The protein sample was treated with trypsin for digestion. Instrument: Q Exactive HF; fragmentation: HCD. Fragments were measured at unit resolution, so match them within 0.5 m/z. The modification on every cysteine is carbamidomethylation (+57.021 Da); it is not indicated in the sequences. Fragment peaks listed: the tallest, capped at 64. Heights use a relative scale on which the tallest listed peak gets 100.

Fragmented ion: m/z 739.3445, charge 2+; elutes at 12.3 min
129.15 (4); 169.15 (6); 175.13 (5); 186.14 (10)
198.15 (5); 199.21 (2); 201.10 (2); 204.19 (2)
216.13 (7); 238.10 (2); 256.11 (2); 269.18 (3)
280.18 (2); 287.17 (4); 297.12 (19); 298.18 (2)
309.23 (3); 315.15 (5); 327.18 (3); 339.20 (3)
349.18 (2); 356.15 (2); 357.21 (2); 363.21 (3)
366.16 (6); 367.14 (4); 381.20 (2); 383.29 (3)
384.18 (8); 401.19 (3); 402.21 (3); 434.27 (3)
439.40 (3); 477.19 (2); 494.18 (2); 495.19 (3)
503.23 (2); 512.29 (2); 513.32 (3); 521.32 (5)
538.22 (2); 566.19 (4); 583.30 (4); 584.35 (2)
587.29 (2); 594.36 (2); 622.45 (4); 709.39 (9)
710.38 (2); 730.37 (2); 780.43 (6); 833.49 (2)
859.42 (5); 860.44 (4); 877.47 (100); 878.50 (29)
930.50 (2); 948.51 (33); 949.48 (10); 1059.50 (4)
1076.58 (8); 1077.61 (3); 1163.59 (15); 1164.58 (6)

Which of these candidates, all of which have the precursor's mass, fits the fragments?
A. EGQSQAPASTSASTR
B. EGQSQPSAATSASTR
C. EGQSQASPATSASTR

Option A. Number of matched b and y ions: 14 for A, 10 for B and 12 for C.

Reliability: confident
Assigned peaks: b(2)-H2O = 169.15 | y(1) = 175.13 | a(3) = 287.17 | b(3)-H2O = 297.12 | b(3) = 315.15 | y(3) = 363.21 | b(4)-H2O = 384.18 | b(4) = 402.21 | y(4) = 434.27 | y(9)(2+) = 439.40 | b(5)-H2O = 512.29 | b(5)-NH3 = 513.32 | y(5) = 521.32 | b(6)-H2O = 583.30 | y(6) = 622.45 | y(7) = 709.39 | y(7) M+1 = 710.38 | y(8) = 780.43 | y(9)-H2O = 859.42 | y(9) = 877.47 | y(9) M+1 = 878.50 | y(10)-H2O = 930.50 | y(10) = 948.51 | y(10) M+1 = 949.48 | y(11)-NH3 = 1059.50 | y(11) = 1076.58 | y(11) M+1 = 1077.61 | y(12) = 1163.59 | y(12) M+1 = 1164.58